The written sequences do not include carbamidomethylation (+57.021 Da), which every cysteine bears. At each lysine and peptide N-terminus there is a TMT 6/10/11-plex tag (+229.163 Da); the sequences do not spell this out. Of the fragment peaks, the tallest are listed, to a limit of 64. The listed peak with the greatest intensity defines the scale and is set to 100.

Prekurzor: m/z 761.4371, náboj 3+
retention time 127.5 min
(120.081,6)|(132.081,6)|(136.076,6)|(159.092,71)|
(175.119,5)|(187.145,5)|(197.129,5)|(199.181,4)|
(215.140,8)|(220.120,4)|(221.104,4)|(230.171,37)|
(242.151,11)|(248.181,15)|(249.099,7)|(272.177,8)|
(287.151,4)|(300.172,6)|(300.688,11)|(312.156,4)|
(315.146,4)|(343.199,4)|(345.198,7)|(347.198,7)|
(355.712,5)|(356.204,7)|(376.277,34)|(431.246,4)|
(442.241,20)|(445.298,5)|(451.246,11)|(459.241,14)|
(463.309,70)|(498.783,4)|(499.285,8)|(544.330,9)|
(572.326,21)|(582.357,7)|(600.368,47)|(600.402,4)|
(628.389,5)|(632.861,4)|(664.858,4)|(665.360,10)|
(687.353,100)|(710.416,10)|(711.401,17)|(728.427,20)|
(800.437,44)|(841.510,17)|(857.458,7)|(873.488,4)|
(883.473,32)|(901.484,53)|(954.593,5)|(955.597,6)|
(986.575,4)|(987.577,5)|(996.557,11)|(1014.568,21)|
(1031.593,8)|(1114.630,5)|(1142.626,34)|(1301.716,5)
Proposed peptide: DNIDITLQWLIQHSK (confidence 99%)
PTMs: only the fixed ones
Calculated mass: 2281.2836 Da
Precursor mass error: +2.6 ppm
Bonds covered: 14 of 14
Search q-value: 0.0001
Measured neutral mass: 2281.289 Da
Peak identities: Imm-W (159.092) | int. IT-CO (187.145) | int. IT-H2O (197.129) | int. IT (215.140) | tag ion (230.171) | int. LQ (242.151) | int. WL-CO (272.177) | int. QW-CO (287.151) | int. WL (300.172) | y3++ (300.688) | int. QW (315.146) | int. TLQ (343.199) | b1 (345.198) | y4-H2O++ (355.712) | y4-NH3++ (356.204) | y1 (376.277) | a2 (431.246) | y2-H2O (445.298) | b2 (459.241) | y2 (463.309) | a3 (544.330) | b3 (572.326) | y3-H2O (582.357) | y3 (600.368) | b4 (687.353) | y4-H2O (710.416) | y4-NH3 (711.401) | y4 (728.427) | b5 (800.437) | y5 (841.510) | a6 (873.488) | b6-H2O (883.473) | b6 (901.484) | y6 (954.593) | y6 isotope (955.597) | a7 (986.575) | a7 isotope (987.577) | b7-H2O (996.557) | b7 (1014.568) | a8 (1114.630) | b8 (1142.626)

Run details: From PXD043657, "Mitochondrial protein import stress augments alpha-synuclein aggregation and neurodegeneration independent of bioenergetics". Sample organism: Mus musculus. Conditions of this sample: material: spinal cord, Triton X-100 insoluble fraction; extract: 0.5% Triton X-100 insoluble fraction. Protease used: trypsin. Recorded on Orbitrap Fusion Lumos.